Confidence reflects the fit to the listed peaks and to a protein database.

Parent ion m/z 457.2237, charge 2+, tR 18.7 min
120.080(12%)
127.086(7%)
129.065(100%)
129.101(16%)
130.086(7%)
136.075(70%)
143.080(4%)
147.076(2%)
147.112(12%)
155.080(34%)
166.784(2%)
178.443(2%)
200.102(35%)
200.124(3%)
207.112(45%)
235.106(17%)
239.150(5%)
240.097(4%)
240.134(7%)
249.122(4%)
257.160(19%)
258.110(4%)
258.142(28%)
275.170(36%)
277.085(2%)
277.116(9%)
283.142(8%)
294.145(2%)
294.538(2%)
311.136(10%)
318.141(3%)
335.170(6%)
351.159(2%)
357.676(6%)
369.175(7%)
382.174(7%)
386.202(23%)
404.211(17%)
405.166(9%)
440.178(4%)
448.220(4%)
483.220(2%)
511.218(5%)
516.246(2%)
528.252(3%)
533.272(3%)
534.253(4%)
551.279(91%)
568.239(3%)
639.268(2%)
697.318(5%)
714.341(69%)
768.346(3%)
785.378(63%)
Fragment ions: y1 +K (147.11), y2 +Q (275.17), y3 +E (404.21), y4 +F (551.28), y5 +Y (714.34), y5 2+ (357.68), y6 +A (785.38), b2 +GA (129.07), b3 +A (200.10), b6 +YFE (639.27), y1-H2O (129.10), y1-NH3 (130.09), y2-H2O (257.16), y2-NH3 (258.14), y3-H2O (386.20), y4-H2O (533.27), y4-NH3 (534.25), y5-NH3 (697.32), y6-NH3 (768.35), parent-H2O 2+ (448.22), int(AA) (143.08), int(AY-CO) (207.11), int(AY) (235.11), int(FE-CO) (249.12), int(FE) (277.12), int(YF-CO) (283.14), int(YF) (311.14), int(AYF) (382.17), int(YFE) (440.18), int(AYFE) (511.22), int(YFEQ) (568.24), Imm-F (120.08), Imm-Y (136.08)
Putative IDs:
1) GAAYFEQK 99%
Modified residues: none | Chemical formula: C42H60N10O13 | Error: -1.4 ppm | Explained intensity: 87% | Backbone bonds with an ion: 6 of 7 | Protein's organism: Caenorhabditis elegans | Order taken from the database: G1-A2

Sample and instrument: The sample was prepared from Caenorhabditis elegans. Digestion of the proteins employed trypsin. Instrument: Orbitrap Exploris 480 (fragmentation by HCD).